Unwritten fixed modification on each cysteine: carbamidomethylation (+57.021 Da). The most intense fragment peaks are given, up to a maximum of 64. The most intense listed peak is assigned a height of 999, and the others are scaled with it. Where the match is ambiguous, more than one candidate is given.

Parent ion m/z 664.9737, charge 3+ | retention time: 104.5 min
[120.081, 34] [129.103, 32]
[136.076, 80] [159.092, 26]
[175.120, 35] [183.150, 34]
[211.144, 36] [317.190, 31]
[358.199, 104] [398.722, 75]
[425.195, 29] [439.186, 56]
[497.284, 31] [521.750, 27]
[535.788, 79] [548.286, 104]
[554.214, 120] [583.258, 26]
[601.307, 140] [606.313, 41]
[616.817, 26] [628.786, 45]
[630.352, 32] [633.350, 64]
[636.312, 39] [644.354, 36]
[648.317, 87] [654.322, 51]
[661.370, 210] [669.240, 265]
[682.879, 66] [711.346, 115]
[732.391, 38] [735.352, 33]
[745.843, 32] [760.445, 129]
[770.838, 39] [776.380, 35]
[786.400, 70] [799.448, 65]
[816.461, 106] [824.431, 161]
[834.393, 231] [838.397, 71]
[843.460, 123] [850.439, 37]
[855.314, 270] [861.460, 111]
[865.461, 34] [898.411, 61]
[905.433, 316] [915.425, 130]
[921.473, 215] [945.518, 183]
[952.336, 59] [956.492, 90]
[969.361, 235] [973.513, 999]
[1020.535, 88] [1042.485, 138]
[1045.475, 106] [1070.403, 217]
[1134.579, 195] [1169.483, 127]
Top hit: YPIEHGIITNWDDM[Dioxidation]EK - 0.90
Molecular formula: C88H129N21O30S
Theoretical neutral mass: 1991.8935 Da
Precursor mass error: +2.9 ppm
Share of listed intensity explained: 24%
Precursor neutral mass: 1991.899 Da
Ion assignments: 855.31: y6, 669.24: y5, 969.36: y7, 1070.40: y8, 915.43: y15(2+), 554.21: y4, 711.35: b12-18(2+), 136.08: Y immonium, 952.34: y7-17, 439.19: y3, 654.32: b11-17(2+), 129.10: y1-18, 745.84: y12(2+), 159.09: W immonium

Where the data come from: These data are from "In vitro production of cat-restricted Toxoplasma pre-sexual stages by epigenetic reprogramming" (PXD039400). The study covers Homo sapiens and Toxoplasma gondii RH. The sample: strain: RH AP2XII-1 mAID / AP2XI-2 mAID; material: infected human foreskin fibroblast cells; genotype: AP2XII-1 and AP2XI-2 conditional double knockdown (auxin-inducible degron); treatment: indole-3-acetic acid (AP2 depletion); time: 48 h; medium: DMEM with 10% fetal bovine serum. Enzyme: trypsin. The instrument in this experiment was Q Exactive HF.